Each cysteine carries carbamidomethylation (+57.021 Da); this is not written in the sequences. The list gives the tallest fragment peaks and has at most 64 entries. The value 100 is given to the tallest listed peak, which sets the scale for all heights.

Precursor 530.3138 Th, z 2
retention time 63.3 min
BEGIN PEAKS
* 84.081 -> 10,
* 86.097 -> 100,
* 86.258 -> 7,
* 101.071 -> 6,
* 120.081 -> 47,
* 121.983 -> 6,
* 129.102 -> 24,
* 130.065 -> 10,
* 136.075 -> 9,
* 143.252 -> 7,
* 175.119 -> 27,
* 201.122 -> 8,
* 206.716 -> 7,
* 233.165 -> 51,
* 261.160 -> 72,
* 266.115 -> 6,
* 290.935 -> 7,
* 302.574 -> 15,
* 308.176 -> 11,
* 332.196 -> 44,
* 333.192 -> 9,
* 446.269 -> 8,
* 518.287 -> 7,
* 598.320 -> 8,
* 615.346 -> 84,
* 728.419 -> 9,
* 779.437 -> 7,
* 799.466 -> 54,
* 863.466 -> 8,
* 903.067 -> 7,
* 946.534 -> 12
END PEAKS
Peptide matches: {"IFALPTIER": 0.99}
Modified residues: none
Calculated monoisotopic mass: 1058.6124 Da
Precursor mass error: +0.6 ppm
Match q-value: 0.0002
Protein's organism: Aspergillus brasiliensis
Precursor neutral mass: 1058.613 Da
Peak assignments: 86.10 Imm-L/I, 120.08 Imm-F, 175.12 y1, 233.17 a2, 261.16 b2, 308.18 y5^2+, 332.20 b3, 598.32 y5-NH3, 615.35 y5, 799.47 y7, 946.53 y8

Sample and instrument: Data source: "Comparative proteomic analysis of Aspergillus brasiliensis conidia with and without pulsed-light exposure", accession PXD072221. Sampled organism(s): Aspergillus brasiliensis CBS 101740. The sample: strain: CBS 101740; material: conidia; treatment: untreated control; dose: 0 J/cm2. The enzyme used for digestion was trypsin. The measurements were made on Q Exactive HF.